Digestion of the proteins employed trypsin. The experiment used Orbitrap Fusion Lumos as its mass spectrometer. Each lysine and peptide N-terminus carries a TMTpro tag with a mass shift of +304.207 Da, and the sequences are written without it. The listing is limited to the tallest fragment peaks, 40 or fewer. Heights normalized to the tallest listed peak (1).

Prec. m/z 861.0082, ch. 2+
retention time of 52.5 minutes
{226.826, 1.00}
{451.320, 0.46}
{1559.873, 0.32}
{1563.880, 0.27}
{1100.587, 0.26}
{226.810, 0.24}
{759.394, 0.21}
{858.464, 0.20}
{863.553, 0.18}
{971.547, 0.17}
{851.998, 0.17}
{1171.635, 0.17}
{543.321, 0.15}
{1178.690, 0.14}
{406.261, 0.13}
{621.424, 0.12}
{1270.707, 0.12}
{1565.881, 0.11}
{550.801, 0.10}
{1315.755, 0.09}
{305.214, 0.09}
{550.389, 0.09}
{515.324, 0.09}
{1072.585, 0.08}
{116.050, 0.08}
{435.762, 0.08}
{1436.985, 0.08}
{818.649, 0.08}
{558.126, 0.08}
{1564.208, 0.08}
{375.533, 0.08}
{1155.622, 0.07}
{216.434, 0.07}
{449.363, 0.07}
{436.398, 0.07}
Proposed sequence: THSEVLEAVK (confidence 0.99)
Modified residues: only the fixed ones
Calculated mass: 1720.0016 Da
Precursor mass error: +0.1 ppm
Bonds covered: 8 of 9
Annotation:
y1 451.320
b7 1100.587
b4 759.394
b5 858.464
y5 863.553
b6 971.547
p-H2O²⁺ 851.998
b8 1171.635
b2 543.321
y8 1178.690
b1 406.261
y3 621.424
b9 1270.707
b7²⁺ 550.801
y9 1315.755
whole tag 305.214
y2 550.389
a2 515.324